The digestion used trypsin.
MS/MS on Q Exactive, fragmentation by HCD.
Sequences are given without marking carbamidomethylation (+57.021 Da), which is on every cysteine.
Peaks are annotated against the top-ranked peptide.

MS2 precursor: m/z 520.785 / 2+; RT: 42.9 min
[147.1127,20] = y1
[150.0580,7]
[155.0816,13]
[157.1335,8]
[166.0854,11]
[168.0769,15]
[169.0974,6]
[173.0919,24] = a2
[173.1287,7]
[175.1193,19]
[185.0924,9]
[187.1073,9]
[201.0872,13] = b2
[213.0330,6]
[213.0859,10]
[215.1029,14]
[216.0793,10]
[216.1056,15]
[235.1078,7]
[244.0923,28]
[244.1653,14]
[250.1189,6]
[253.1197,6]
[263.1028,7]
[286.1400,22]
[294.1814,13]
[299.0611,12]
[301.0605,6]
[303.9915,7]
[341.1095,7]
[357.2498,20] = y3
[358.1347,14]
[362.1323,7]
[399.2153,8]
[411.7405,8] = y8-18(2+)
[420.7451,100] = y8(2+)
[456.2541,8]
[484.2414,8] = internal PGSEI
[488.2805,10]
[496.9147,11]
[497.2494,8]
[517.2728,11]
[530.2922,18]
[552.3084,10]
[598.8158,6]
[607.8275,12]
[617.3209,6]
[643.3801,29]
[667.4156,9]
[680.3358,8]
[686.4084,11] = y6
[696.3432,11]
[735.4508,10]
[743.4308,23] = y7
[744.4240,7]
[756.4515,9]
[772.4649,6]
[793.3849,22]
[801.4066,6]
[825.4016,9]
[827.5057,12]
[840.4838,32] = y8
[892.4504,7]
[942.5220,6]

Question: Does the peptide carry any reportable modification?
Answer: No reportable modification.

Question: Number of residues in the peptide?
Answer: 10 residues in total.

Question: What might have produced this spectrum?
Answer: AEPGSEIPLK
Posterior probability: 99%
Competing matches: none close

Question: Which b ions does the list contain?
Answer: b2.

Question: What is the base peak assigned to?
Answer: Identity of m/z 420.7451: y8(2+) - the last 8 residues (PGSEIPLK), charge 2+.